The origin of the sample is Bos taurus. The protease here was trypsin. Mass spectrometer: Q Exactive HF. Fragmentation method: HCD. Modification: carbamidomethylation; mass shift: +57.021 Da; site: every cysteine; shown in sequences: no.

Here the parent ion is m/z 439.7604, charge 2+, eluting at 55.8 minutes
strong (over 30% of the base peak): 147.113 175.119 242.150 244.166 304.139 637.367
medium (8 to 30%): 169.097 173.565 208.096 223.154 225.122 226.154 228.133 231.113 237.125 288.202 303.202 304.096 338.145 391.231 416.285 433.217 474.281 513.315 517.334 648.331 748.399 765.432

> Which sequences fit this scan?
1) IQVFFPK	99%

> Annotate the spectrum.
[(147.113, "y1"), (225.122, "b2-NH3"), (226.154, "y2-H2O"), (228.133, "QV internal"), (242.150, "b2"), (244.166, "y2"), (391.231, "y3"), (637.367, "y5"), (748.399, "y6-NH3"), (765.432, "y6")]

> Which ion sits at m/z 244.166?
The annotation at m/z 244.166 is y2, which stands for the last 2 residues (PK), charge 1+.

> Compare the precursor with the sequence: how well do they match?
Calculated m/z: 439.7604; error: +0.1 ppm.

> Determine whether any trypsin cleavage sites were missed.
Missed cleavages: none.